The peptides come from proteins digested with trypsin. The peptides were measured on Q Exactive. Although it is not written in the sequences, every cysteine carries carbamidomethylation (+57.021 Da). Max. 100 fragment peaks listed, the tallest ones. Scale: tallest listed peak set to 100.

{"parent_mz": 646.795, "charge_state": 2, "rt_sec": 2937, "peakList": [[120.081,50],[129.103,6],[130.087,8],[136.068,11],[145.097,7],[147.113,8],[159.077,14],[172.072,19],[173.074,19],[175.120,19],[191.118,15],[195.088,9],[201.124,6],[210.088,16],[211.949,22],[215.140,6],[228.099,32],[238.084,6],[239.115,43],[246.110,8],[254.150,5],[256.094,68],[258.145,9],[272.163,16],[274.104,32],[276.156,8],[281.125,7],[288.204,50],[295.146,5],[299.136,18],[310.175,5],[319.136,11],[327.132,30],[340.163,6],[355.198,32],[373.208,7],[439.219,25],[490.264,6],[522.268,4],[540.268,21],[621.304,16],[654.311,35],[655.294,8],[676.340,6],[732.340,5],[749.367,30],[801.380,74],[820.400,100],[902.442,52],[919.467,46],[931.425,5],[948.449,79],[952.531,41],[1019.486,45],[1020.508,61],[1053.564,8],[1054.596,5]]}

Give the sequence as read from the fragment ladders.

With a charge of 2+, the precursor at m/z 646.795 amounts to 1291.575 Da as a neutral molecule.

y fragments, read from the C-terminus, starting with one water and one proton (19.018):
y1 147.113: +128.095 = K
y2 276.156: +129.043 = E
y3 439.219: +163.063 = Y
y4 540.268: +101.049 = T
y5 654.311: +114.043 = N
y6 801.380: +147.069 = F
y7 948.449: +147.069 = F
y8 1019.486: +71.037 = A
Last y -> MH+ (whole peptide): 273.10 = maybe C(+57.02) + L/I, or S + W; order not shown

These singly charged ions give only part of the sequence: [273.10 Da]AFFNTYEK.

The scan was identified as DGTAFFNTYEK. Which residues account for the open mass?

DGT accounts for the 273.10 gap (calc. 273.096).
The peptide's calculated mass is 1291.572 Da.

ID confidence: 0.99
Matched peaks: 147.113 y(1) +K | 276.156 y(2) +E | 439.219 y(3) +Y | 540.268 y(4) +T | 654.311 y(5) +N | 801.380 y(6) +F | 948.449 y(7) +F | 1019.486 y(8) +A | 274.104 b(3) +DGT | 129.103 y(1)-H2O | 130.087 y(1)-NH3 | 258.145 y(2)-H2O | 931.425 y(7)-NH3 | 256.094 b(3)-H2O | 327.132 b(4)-H2O | 246.110 a(3) | 120.081 imm F